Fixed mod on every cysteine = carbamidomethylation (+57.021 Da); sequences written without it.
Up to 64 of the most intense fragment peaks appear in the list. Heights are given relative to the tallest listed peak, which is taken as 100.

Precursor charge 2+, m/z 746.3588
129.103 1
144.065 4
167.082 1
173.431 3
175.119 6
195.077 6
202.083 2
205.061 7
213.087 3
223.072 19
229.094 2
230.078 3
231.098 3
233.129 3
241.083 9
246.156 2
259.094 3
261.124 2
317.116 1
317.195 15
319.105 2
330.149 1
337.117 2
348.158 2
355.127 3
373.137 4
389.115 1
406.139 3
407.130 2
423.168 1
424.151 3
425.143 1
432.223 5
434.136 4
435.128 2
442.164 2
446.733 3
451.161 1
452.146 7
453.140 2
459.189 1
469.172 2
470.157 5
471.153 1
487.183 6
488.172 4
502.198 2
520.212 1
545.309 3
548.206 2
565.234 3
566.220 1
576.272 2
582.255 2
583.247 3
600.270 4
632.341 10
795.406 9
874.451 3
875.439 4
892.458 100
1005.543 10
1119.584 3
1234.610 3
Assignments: 175.119 y1+; 246.156 y2+; 317.195 y3+; 432.223 y4+; 545.309 y5+; 632.341 y6+; 795.406 y7+; 892.458 y8+; 446.733 y8++; 1005.543 y9+; 1119.584 y10+; 259.094 b2+; 373.137 b3+; 487.183 b4+; 600.270 b5+; 874.451 y8-H2O+; 875.439 y8-NH3+; 241.083 b2-H2O+; 355.127 b3-H2O+; 469.172 b4-H2O+; 470.157 b4-NH3+; 582.255 b5-H2O+; 144.065 a1+; 231.098 a2+; 459.189 a4+; 202.083 int SN; 229.094 int NN; 233.129 int PY-CO; 261.124 int PY; 330.149 int PYS-H2O; 348.158 int PYS; 576.272 int PYSLD
What it could be:
1) [Acetyl]-ESNNLPYSLDAAR (more likely than not)
Measured neutral mass: 1490.703 Da

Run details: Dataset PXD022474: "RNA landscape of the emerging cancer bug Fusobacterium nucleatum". In terms of species, the sample is from Fusobacterium nucleatum subsp. nucleatum ATCC 23726. Recorded for this sample: strain: ATCC 23726. Protease used: trypsin. MS2 spectra: HCD, acquired on Orbitrap Fusion.